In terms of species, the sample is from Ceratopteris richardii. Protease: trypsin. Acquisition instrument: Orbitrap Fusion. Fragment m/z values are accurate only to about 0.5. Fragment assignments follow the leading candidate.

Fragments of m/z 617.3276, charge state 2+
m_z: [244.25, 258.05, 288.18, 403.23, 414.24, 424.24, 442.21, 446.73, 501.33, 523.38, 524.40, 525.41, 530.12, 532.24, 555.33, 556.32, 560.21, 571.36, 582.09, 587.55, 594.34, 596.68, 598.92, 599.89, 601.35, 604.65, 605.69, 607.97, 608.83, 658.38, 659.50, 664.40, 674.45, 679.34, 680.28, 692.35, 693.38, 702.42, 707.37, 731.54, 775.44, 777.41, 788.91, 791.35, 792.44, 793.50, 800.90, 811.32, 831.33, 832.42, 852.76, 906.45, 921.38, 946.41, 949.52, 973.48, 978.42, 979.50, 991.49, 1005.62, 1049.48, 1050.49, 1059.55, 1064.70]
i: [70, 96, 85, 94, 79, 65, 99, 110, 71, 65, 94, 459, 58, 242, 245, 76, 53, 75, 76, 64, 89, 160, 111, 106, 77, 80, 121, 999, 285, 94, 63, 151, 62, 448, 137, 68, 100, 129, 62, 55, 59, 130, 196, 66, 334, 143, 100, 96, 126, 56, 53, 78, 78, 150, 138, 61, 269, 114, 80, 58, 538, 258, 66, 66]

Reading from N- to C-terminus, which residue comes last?
R, that is, arginine.

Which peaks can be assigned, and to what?
288.18  y2
403.23  y3
414.24  a5
424.24  b5-H2O
442.21  b5
525.41  y9²⁺
532.24  y4
555.33  b6
556.32  b6 iso1
607.97  precursor-H2O²⁺
674.45  a7
679.34  y5
680.28  y5 iso1
702.42  b7
775.44  y6-NH3
792.44  y6
793.50  y6 iso1
831.33  b8
832.42  b8 iso1
921.38  y7
946.41  b9
978.42  y8
979.50  y8 iso1
1049.48  y9
1050.49  y9 iso1
1059.55  b10

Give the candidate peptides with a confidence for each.
AIAGELFEDLR (almost certain, 99%)